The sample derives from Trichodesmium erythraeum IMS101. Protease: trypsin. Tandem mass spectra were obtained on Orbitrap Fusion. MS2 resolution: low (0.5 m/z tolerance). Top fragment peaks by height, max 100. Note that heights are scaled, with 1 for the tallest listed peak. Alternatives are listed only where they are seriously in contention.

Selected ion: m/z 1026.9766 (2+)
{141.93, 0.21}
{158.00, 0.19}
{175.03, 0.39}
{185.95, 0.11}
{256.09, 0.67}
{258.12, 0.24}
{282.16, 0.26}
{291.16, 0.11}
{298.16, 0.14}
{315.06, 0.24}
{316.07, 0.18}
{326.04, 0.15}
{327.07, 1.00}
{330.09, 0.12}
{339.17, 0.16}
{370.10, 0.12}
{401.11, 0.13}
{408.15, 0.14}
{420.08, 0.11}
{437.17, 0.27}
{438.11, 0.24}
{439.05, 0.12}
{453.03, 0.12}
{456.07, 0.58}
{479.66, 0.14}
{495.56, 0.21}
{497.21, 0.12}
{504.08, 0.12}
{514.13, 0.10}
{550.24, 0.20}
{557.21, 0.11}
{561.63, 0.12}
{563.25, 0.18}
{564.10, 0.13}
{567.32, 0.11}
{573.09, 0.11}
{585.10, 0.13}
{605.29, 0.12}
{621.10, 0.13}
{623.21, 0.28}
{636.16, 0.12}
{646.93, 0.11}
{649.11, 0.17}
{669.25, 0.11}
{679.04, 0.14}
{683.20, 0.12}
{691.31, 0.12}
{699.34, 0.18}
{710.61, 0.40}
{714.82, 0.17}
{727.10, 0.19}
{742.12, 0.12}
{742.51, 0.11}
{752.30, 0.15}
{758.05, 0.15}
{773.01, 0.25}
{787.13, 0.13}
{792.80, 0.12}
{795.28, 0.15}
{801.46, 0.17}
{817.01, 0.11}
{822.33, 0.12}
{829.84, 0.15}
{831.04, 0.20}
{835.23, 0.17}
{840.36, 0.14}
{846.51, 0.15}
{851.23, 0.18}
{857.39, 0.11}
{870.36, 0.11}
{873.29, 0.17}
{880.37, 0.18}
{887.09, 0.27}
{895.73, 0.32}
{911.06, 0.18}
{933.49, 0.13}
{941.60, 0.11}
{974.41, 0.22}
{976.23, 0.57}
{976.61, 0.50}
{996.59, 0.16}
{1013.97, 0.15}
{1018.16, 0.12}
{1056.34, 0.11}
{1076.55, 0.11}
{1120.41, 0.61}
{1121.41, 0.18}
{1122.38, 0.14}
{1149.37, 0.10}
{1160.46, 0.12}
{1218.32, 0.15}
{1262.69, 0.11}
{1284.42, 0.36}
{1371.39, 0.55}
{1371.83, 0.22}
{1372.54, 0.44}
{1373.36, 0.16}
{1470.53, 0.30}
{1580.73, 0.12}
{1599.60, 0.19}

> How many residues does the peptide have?
A total of 16 residues.

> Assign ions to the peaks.
y1 +R = 175.03; y3 +YV = 437.17; y4 +W = 623.21; y8 = 1120.41; b1 +[+42.0106]-V = 141.93; b3 +NA = 327.07; b4 +E = 456.07; b6 +QV = 683.20; y1-NH3 = 158.00; y3-NH3 = 420.08; y4-H2O = 605.29; b7-H2O = 752.30; b13-NH3 = 1599.60; b2 or y2-H2O = 256.09; precursor-H2O(2+) = 1018.16; y8 13C = 1121.41

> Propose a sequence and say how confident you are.
[+42.0106]-VNAEQVSYGNYYWYVR [very strong]

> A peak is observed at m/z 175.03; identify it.
m/z 175.03 corresponds to y1, i.e. the last residue (R), charge 1+.

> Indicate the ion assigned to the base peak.
That's b3 at m/z 327.07, in other words the first 3 residues (VNA), charge 1+.

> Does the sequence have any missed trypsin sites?
There are none.